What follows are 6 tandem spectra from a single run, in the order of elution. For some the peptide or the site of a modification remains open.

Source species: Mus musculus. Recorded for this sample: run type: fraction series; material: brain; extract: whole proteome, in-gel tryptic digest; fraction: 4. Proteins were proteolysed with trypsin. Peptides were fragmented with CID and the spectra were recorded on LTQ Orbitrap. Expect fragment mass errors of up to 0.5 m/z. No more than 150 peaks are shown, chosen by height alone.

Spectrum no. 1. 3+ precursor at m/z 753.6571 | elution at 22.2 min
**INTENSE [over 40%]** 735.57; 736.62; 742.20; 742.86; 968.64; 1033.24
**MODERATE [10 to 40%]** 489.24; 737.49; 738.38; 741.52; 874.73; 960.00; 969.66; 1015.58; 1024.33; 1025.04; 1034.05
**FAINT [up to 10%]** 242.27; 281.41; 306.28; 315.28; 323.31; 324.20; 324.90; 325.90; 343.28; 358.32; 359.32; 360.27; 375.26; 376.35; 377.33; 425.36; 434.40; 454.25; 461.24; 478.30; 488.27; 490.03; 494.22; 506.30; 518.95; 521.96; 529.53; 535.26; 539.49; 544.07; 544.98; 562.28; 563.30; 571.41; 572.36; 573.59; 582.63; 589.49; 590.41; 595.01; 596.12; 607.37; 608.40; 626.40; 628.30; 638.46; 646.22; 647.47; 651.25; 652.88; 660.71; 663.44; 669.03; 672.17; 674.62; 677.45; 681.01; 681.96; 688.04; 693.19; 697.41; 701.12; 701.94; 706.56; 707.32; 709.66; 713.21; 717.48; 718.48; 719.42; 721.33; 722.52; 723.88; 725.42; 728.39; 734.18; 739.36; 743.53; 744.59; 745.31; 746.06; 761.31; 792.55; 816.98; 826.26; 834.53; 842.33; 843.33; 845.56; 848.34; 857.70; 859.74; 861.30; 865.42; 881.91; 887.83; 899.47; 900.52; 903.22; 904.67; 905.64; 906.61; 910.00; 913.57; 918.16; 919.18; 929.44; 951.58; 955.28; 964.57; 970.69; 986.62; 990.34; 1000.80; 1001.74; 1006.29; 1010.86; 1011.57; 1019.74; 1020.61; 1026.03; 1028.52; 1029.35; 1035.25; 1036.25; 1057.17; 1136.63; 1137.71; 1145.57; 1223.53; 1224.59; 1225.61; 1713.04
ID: GHETSGNTDHSTENAC(pam)LTEGK (more likely than not, 70%); or other (less likely, 30%)
Marked peaks: 1033.24 -> y19++; 968.64 -> y18++; 1024.33 -> y19-H2O++ or y19-NH3++; 874.73 -> y16++; 681.01 -> y12++; 899.47 -> b9+; 1223.53 -> y11+; 721.33 -> y6+; 900.52 -> b9+ M+1; 722.52 -> y6+ M+1; 1136.63 -> y10+; 1137.71 -> y10+ M+1

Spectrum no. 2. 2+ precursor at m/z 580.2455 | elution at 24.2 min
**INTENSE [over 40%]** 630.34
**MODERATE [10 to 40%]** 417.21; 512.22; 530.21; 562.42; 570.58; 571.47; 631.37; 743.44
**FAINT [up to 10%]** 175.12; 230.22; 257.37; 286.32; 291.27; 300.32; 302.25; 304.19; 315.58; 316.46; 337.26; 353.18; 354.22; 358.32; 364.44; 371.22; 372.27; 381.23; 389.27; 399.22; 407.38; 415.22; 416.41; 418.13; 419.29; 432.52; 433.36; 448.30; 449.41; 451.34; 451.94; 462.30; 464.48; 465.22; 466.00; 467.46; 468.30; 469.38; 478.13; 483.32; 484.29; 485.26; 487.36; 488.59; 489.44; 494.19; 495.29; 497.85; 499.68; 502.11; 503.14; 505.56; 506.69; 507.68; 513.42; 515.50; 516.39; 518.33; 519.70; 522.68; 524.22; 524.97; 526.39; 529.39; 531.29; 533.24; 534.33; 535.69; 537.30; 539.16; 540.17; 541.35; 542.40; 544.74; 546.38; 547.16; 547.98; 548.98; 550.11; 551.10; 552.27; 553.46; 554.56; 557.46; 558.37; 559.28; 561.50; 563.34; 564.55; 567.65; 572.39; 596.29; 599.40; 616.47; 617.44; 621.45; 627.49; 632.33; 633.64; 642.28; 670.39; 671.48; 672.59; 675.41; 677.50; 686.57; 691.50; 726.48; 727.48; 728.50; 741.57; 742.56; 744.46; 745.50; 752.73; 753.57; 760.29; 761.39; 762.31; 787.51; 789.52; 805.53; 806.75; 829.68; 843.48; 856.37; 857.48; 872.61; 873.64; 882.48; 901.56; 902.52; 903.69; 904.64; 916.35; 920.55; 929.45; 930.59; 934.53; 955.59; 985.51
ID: DN(deam)GELPNDER (almost certain, 98%)
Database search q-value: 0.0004
Marked peaks: 630.34 -> y5+; 743.44 -> y6+; 530.21 -> b5+; 571.47 -> p-H2O++; 631.37 -> y5+ M+1; 512.22 -> b5-H2O+; 417.21 -> b4+; 399.22 -> b4-H2O+; 856.37 -> b8+; 744.46 -> y6+ M+1; 304.19 -> y2+; 857.48 -> b8+ M+1; 531.29 -> b5+ M+1; 513.42 -> b5-H2O+ M+1; 533.24 -> y4+; 929.45 -> y8+; 389.27 -> a4+; 419.29 -> y3+; 465.22 -> y8++; 418.13 -> b4+ M+1; 930.59 -> y8+ M+1

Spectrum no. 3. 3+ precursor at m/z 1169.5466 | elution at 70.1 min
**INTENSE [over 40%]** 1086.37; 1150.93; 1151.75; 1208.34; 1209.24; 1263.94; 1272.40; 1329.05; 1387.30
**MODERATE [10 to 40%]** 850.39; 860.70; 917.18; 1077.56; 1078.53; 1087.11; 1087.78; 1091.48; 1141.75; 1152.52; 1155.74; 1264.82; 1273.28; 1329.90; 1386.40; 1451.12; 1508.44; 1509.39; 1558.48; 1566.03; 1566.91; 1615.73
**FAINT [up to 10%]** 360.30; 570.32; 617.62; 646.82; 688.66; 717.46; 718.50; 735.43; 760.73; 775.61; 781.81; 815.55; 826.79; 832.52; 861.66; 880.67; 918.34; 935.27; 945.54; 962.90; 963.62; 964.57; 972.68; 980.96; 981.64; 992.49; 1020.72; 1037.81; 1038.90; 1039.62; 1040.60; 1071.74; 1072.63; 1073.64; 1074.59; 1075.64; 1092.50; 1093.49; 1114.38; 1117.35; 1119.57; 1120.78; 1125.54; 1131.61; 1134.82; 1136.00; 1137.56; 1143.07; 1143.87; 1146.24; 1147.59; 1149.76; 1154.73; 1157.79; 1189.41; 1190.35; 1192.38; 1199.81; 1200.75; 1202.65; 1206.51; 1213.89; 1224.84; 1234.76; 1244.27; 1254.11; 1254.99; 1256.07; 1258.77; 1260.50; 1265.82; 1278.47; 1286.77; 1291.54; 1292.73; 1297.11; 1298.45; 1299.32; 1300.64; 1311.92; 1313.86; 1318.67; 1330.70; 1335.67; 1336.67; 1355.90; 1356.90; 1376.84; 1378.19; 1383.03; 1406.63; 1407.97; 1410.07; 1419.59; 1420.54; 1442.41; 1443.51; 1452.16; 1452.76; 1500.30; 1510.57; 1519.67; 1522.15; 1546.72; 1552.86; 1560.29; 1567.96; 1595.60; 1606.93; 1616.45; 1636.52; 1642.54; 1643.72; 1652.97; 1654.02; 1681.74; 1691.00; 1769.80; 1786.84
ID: FEVDDEDLQDEPLQITVLDHDTYSAN(deam)DAIGK (more likely than not, 65%); or FEVDDEDLQDEPLQ(deam)ITVLDHDTYSANDAIGK (less likely, 10%); or other (less likely, 25%)
Same sequence; the site is what is uncertain.
Marked peaks under the best match: 1086.37 -> y20++; 1208.34 -> y22++; 1329.05 -> y24++; 1150.93 -> y21++; 1272.40 -> y23++; 1077.56 -> y29+++ or y20-H2O++; 1386.40 -> y25++; 860.70 -> y16++; 1566.03 -> y28++; 1508.44 -> y27++; 1091.48 -> b9+; 1451.12 -> y26++; 917.18 -> y17++; 1615.73 -> y29++; 1155.74 -> y11+; 850.39 -> b7+; 1335.67 -> b11+; 963.62 -> b8+; 1442.41 -> y26-H2O++; 1092.50 -> b9+ M+1; 735.43 -> b6+; 1206.51 -> b10+; 1040.60 -> y10+; 1786.84 -> b15+

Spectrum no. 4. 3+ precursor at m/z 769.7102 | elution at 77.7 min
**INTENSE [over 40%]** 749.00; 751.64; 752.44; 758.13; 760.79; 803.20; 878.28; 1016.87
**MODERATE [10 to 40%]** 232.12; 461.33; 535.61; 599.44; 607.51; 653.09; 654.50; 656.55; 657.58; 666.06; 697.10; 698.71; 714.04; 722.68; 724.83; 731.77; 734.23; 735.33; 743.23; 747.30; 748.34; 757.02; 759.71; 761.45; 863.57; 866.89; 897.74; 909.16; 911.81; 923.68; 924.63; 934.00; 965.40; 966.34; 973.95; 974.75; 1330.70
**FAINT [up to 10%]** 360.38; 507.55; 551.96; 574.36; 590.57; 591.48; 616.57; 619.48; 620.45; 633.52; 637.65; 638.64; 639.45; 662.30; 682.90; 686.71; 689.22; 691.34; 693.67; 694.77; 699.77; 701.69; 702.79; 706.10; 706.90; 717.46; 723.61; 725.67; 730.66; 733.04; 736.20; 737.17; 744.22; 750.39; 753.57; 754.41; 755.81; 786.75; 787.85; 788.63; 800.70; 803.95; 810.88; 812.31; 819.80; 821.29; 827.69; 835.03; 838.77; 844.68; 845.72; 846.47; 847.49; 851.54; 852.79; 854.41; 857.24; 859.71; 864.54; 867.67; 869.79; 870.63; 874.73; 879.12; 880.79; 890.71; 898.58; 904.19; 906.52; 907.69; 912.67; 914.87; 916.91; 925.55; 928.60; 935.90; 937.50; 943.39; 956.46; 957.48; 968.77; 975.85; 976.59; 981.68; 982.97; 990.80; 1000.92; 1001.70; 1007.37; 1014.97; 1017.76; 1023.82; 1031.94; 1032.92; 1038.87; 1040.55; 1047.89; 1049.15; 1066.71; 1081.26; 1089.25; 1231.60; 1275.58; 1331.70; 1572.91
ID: QPWFQLSNTEVIEC(cam)ITQGR selected as M+1 (more likely than not, 65%); or QPWFQLSN(deam)TEVIEC(cam)ITQGR (less likely, 20%); or other (less likely, 15%)
A deamidated peptide is hard to tell from a heavier isotope of the unmodified one.
Marked peaks under the best match: 722.68 -> b12++; 923.68 -> b15++; 734.23 -> y6+; 666.06 -> b11++; 863.57 -> y7+; 973.95 -> b16++; 461.33 -> y4+; 1330.70 -> b11+; 607.51 -> b10-H2O++; 735.33 -> y6+ M+1; 232.12 -> y2+; 866.89 -> b14++; 810.88 -> y14++; 976.59 -> y8+; 1331.70 -> b11+ M+1; 1572.91 -> b13+; 574.36 -> y5+; 864.54 -> y7+ M+1; 1231.60 -> b10+

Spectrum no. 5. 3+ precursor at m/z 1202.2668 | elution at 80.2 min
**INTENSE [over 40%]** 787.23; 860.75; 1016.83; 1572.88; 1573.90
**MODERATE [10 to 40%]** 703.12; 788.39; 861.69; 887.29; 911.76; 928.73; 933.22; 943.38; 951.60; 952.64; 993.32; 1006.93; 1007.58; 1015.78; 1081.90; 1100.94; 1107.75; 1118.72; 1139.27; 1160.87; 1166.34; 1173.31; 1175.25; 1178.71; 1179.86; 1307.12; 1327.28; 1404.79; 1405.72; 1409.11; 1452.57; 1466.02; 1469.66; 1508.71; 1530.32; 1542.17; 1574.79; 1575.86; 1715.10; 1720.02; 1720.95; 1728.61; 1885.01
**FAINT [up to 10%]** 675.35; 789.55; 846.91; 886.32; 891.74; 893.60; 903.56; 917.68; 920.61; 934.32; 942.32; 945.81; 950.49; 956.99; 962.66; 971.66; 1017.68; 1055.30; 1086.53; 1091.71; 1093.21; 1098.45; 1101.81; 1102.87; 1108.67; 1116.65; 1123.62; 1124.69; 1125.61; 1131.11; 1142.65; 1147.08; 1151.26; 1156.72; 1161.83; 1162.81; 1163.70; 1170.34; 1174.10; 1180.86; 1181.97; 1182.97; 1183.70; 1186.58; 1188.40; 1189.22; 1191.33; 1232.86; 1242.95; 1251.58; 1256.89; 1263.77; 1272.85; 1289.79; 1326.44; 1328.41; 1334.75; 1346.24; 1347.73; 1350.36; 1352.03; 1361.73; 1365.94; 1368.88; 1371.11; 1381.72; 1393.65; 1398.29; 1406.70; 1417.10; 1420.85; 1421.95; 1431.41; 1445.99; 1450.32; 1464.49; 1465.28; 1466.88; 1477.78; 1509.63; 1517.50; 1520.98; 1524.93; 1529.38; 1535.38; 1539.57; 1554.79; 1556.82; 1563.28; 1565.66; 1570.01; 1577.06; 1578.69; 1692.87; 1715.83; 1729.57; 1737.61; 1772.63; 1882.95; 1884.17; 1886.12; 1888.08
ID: VLEVDSER(cit)PVTC(cam)TLDGLFPAPEAGVYLSLGDQR (less likely, 20%); or VLEVDSERPVTC(cam)TLDGLFPAPEAGVYLSLGDQR selected as M+1 (less likely, 5%); or other (more likely than not, 75%)
A deamidated peptide is hard to tell from a heavier isotope of the unmodified one.
Marked peaks under the best match: 1572.88 -> y15+; 1573.90 -> y15+ M+1; 787.23 -> y15++; 1016.83 -> b18++; 860.75 -> y16++; 1404.79 -> y13+; 1405.72 -> y13+ M+1; 1178.71 -> y11+; 1720.02 -> y16+; 951.60 -> y8+; 1466.02 -> b27++; 1720.95 -> y16+ M+1; 952.64 -> y8+ M+1; 1179.86 -> y11+ M+1; 703.12 -> y13++; 887.29 -> b16++; 675.35 -> y6+; 1715.83 -> b15+ or b32++; 945.81 -> y18++

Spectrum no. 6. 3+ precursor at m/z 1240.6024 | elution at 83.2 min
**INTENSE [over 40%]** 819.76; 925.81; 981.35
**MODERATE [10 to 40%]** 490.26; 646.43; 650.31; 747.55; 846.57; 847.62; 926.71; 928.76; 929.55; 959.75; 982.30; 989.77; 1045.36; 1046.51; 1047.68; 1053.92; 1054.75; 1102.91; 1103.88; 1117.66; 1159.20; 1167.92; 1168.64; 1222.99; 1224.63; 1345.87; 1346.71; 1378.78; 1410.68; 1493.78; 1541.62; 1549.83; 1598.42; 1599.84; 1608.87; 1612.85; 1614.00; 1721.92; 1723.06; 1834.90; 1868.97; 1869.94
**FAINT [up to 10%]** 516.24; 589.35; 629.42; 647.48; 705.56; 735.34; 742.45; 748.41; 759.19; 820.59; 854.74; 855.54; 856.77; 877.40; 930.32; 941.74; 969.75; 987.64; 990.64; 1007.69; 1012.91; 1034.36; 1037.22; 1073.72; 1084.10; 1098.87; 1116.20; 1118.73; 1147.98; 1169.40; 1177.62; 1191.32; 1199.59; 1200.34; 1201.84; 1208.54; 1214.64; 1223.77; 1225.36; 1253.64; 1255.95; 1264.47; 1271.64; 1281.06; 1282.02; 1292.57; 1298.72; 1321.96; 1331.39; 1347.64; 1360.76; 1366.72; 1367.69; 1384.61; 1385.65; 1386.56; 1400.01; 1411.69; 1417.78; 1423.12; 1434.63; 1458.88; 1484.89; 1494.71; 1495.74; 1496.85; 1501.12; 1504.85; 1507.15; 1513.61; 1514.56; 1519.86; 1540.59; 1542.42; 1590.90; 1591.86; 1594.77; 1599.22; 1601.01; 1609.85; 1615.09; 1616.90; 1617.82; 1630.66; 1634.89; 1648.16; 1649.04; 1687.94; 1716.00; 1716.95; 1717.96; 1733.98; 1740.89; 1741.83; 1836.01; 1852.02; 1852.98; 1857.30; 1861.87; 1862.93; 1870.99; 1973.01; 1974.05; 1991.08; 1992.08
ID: EFFVDDFEELLEVQQPDPN(deam)QPKPEGAQMLATR selected as M+1 (about even, 55%); or EFFVDDFEELLEVQQPDPNQ(deam)PKPEGAQMLATR selected as M+1 (less likely, 15%); or EFFVDDFEELLEVQ(deam)QPDPNQPKPEGAQMLATR selected as M+1 (less likely, 10%); or EFFVDDFEELLEVQQ(deam)PDPNQPKPEGAQMLATR selected as M+1 (less likely, 5%)
Marked peaks under the best match: 925.81 -> y17++; 819.76 -> y15++; 981.35 -> y18-H2O++ or y18-NH3++; 1053.92 -> y19++; 1167.92 -> y21++; 1103.88 -> y20++; 989.77 -> y26+++ or y18++; 1721.92 -> y30++; 1159.20 -> y21-H2O++; 1345.87 -> y24++; 1410.68 -> y25++; 1868.97 -> b15+; 1224.63 -> y22++; 1869.94 -> b15+ M+1; 1612.85 -> b13+; 1614.00 -> b13+ M+1; 1541.62 -> y14+ or y27++; 1513.61 -> b12+; 1073.72 -> y10+; 1384.61 -> b11+; 1514.56 -> b12+ M+1; 1385.65 -> b11+ M+1; 1594.77 -> b13-H2O+; 735.34 -> b6-H2O+; 1740.89 -> b14+; 1271.64 -> b10+; 1298.72 -> y12+; 877.40 -> y16++